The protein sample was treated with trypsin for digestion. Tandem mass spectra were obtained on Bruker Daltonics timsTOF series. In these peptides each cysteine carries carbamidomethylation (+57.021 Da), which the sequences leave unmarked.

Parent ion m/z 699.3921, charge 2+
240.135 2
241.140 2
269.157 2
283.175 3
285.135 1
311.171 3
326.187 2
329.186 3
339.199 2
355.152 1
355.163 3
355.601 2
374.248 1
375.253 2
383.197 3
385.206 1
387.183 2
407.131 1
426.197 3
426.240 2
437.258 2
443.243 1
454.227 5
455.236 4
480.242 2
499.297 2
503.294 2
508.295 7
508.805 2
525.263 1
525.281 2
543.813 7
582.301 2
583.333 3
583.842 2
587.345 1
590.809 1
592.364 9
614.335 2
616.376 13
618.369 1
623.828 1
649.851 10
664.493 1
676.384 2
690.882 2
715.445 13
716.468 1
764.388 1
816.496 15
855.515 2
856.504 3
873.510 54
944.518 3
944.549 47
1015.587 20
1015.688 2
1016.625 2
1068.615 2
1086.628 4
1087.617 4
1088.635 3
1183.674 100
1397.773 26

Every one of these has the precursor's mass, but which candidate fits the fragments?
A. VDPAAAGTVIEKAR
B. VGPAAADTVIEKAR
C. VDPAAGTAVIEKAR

Answer: A
Ion matches (b and y): 17 for A, 6 for B and 13 for C.

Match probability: 0.99
Peaks accounted for:
240.14: PAA internal
311.17: PAAA internal
355.16: DPAA internal
374.25: y3+
383.20: b4+
437.26: y8++
454.23: b5+
499.30: y10-H2O++
503.29: y4+
508.30: y10++
525.26: b6+
543.81: y11++
583.33: y12-H2O++
616.38: y5+
649.85: y13++
690.88: prec-NH3++
715.45: y6+
764.39: b9-H2O+
816.50: y7+
855.52: y8-H2O+
873.51: y8+
944.55: y9+
1015.59: y10+
1068.62: y11-H2O+
1086.63: y11+
1183.67: y12+
1397.77: prec+